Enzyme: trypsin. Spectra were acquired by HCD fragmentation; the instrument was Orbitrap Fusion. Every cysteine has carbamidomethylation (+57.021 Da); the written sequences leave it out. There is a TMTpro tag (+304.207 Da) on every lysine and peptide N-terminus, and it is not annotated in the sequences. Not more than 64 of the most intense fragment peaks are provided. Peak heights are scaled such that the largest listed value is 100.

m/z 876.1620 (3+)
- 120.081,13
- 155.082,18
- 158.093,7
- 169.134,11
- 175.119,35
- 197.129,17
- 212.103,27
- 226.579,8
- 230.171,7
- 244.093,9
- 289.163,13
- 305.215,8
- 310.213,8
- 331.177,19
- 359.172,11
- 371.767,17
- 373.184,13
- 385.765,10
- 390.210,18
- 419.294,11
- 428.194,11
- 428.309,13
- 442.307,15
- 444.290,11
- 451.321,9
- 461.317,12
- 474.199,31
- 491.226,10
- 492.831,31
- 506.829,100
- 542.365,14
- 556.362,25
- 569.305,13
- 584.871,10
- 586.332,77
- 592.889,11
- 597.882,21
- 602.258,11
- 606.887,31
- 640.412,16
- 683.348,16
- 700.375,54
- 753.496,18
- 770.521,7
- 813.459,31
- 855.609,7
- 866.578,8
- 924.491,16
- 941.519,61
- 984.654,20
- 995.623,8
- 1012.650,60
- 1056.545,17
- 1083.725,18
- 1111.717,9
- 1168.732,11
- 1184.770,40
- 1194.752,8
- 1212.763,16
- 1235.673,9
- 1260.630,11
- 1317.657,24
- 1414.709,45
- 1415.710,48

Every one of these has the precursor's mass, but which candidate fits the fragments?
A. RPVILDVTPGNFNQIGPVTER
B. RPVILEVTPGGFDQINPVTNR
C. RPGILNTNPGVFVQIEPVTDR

Choice B (RPVILEVTPGGFDQINPVTNR). Compare the matched b and y ions: 5 for A, 21 for B and 2 for C.

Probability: 99%
Labelled peaks:
- 120.081: F immonium
- 155.082: int PG
- 158.093: y(1)-NH3
- 169.134: int PV-CO
- 175.119: y(1)
- 197.129: int PV
- 212.103: int NP
- 244.093: int DQ
- 289.163: y(2)
- 305.215: cleaved tag
- 310.213: int PVI
- 359.172: int PGGF
- 373.184: y(3)-NH3
- 385.765: b(4)^2
- 390.210: y(3)
- 442.307: b(5)^2
- 461.317: b(1)
- 474.199: int PGGFD
- 506.829: b(6)^2
- 556.362: b(7)^2
- 569.305: y(5)-NH3
- 586.332: y(5)
- 597.882: b(8)-H2O^2
- 602.258: int PGGFDQ
- 606.887: b(8)^2
- 640.412: b(3)-NH3
- 683.348: y(6)-NH3
- 700.375: y(6)
- 753.496: b(4)-NH3
- 770.521: b(4)
- 813.459: y(7)
- 866.578: b(5)-NH3
- 924.491: y(8)-NH3
- 941.519: y(8)
- 984.654: a(6)
- 995.623: b(6)-NH3
- 1012.650: b(6)
- 1056.545: y(9)
- 1083.725: a(7)
- 1111.717: b(7)
- 1184.770: a(8)
- 1194.752: b(8)-H2O
- 1212.763: b(8)
- 1260.630: y(11)
- 1317.657: y(12)
- 1414.709: y(13)
- 1415.710: y(13) 13C